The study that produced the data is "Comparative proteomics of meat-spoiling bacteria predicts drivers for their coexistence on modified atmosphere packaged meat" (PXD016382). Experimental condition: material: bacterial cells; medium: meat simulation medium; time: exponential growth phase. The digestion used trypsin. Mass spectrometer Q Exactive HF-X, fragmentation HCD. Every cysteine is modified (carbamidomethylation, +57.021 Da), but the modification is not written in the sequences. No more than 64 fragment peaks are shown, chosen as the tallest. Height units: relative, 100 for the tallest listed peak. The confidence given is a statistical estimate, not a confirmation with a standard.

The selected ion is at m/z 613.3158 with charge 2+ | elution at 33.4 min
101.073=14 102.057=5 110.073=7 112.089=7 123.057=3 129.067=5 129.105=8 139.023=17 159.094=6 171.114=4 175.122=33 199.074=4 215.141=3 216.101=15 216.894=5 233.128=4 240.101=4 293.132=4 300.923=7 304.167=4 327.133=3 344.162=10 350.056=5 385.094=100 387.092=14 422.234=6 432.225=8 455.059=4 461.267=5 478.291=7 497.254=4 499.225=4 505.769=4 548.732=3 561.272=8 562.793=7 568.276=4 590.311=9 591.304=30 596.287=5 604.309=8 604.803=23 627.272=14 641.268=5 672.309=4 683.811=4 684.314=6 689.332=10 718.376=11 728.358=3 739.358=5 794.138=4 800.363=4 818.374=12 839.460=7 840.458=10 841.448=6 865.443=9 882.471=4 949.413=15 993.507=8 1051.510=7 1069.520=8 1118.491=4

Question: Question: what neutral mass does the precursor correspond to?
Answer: Subtract 1.00728 from the m/z and multiply the result by 2: 1224.617 Da.

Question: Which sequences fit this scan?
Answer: TNQFQEFRR
Reliability: high, 99%

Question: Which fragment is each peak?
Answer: 175.12 y1 | 478.29 y3 | 882.47 y6 | 505.77 y7^2+ | 562.79 y8^2+ | 216.10 b2 | 344.16 b3 | 1051.51 b8 | 461.27 y3-17 | 590.31 y4-17 | 718.38 y5-17 | 865.44 y6-17 | 993.51 y7-17 | 497.25 y7-17^2+ | 199.07 b2-17 | 327.13 b3-17 | 604.31 prec-18^2+ | 604.80 prec-17^2+ | 101.07 imm. Q | 102.06 imm. E | 112.09 imm. R-17

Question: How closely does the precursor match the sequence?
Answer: Error +13.9 ppm vs. calculated m/z 613.3073.